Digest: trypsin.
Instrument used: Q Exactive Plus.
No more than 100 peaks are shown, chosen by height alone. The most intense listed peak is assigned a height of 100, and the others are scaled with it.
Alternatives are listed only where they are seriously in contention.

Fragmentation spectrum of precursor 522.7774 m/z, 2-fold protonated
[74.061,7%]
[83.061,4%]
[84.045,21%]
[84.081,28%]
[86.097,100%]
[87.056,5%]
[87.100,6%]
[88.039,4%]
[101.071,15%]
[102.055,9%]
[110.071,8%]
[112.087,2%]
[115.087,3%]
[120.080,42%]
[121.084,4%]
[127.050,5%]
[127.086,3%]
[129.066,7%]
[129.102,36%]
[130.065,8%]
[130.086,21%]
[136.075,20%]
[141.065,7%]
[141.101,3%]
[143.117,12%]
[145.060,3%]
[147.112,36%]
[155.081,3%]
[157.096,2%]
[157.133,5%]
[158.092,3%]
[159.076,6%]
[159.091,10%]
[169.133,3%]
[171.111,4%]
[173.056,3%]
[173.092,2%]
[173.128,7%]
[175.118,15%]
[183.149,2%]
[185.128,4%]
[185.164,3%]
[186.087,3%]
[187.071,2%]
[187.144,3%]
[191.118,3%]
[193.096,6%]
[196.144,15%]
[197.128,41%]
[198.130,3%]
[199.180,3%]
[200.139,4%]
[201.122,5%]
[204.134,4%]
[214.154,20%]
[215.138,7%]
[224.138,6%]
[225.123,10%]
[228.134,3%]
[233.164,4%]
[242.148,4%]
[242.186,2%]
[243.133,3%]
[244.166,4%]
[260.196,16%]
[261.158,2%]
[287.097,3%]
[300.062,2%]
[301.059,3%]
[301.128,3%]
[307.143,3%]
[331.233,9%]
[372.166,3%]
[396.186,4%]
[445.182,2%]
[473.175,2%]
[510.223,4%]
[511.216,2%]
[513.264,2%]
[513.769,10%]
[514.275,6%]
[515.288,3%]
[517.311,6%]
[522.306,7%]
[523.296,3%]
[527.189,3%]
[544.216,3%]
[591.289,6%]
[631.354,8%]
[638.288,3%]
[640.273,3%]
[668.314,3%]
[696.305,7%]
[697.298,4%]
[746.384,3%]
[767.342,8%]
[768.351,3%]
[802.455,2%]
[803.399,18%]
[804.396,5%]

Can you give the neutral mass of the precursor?
1043.540 Da, which is the difference m/z − 1.00728 multiplied by 2.

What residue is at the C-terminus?
Lysine (K).

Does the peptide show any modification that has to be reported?
No.

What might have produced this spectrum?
{"QLGDNWALK": 0.99}

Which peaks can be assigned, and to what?
84.05 = imm. Q-17; 84.08 = imm. K-17; 86.10 = imm. L/I; 87.06 = imm. N; 87.10 = imm. L/I 13C; 88.04 = imm. D; 101.07 = a1; 129.10 = y1-18; 130.09 = y1-17; 143.12 = internal LG-28; 145.06 = internal GD-28; 147.11 = y1; 157.13 = internal AL-28; 159.09 = imm. W; 171.11 = internal LG; 173.06 = internal GD; 185.13 = internal AL; 214.15 = a2; 224.14 = b2-18; 225.12 = b2-17; 242.15 = b2; 242.19 = y2-18; 260.20 = y2; 287.10 = internal GDN; 301.13 = internal NW; 331.23 = y3; 372.17 = internal NWA; 396.19 = b4-18; 473.18 = internal GDNW; 510.22 = b5-18; 511.22 = b5-17; 513.77 = parent-18^2; 514.28 = parent-18^2 13C; 517.31 = y4; 631.35 = y5; 696.31 = b6-18; 697.30 = b6-17; 746.38 = y6; 767.34 = b7-18; 768.35 = b7-18 13C; 803.40 = y7; 804.40 = y7 13C

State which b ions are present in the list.
b2.

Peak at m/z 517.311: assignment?
The m/z 517.311 peak is y4, meaning the last 4 residues (WALK), charge 1+.